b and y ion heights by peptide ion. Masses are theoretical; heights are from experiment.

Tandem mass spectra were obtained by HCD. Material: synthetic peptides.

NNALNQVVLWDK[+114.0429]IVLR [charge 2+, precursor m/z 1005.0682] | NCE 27
175.12=0.13[y1] 229.09=0.25[b2] 288.20=0.15[y2] 300.13=0.66[b3] 387.27=0.19[y3] 413.21=0.25[b4] 500.36=0.08[y4] 527.26=0.10[b5] 655.32=0.17[b6] 742.49=0.19[y5]
754.38=0.24[b7] 798.96=0.09[y12++] 853.45=0.12[b8] 855.51=0.08[y13++] 857.52=0.37[y6] 891.03=0.07[y14++] 948.05=0.10[y15++] 966.54=0.12[b9] 1043.60=0.69[y7] 1152.62=0.05[b10]
1156.68=0.87[y8] 1255.75=1.00[y9] 1354.82=0.43[y10] 1482.88=0.23[y11] 1596.92=0.40[y12] 1710.01=0.06[y13]

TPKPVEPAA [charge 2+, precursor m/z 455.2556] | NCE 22
161.09=0.02[y2] 199.11=0.02[b2] 258.14=0.78[y3] 326.69=0.06[b6++] 327.20=0.04[b3] 375.21=0.97[b7++] 387.19=0.02[y4] 404.73=0.09[y8++] 410.73=0.90[b8++] 523.32=0.07[b5]
583.31=0.03[y6] 652.37=1.00[b6] 711.40=0.03[y7] 820.46=0.07[b8]

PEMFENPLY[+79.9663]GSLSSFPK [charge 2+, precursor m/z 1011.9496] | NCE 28
227.10=0.27[b2] 244.17=0.31[y2] 358.14=0.20[b3] 391.23=0.05[y3] 478.27=0.03[y4] 505.21=0.09[b4] 565.30=0.07[y5] 634.25=0.26[b5] 638.30=0.08[y11++] 678.38=0.02[y6]
748.30=0.24[b6] 765.41=0.02[y7] 822.44=0.18[y8] 898.90=0.05[y15++] 958.43=0.02[b8] 1065.47=0.13[y9] 1178.55=0.03[y10] 1201.46=0.03[b9] 1275.60=1.00[y11] 1389.65=0.29[y12]
1518.69=0.05[y13] 1665.76=0.10[y14]

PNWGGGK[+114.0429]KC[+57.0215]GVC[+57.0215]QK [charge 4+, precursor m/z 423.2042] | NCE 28
147.11=0.17[y1] 212.10=0.64[b2] 275.17=0.07[y2] 374.52=0.24[y8+++] 376.16=0.09[y6++] 393.53=0.20[y9+++] 398.18=0.12[b3] 412.54=0.13[y10+++] 431.54=0.06[y11+++] 435.20=1.00[y3]
440.21=0.21[y7++] 455.20=0.11[b4] 493.57=0.13[y12+++] 512.23=0.03[b5] 531.59=0.05[y13+++] 534.27=0.16[y4] 561.28=0.28[y8++] 578.77=0.07[b10++] 589.79=0.66[y9++] 591.29=0.33[y5]
618.30=0.85[y10++] 628.30=0.08[b11++] 646.81=0.75[y11++] 739.85=0.28[y12++] 751.32=0.26[y6] 879.42=0.09[y7]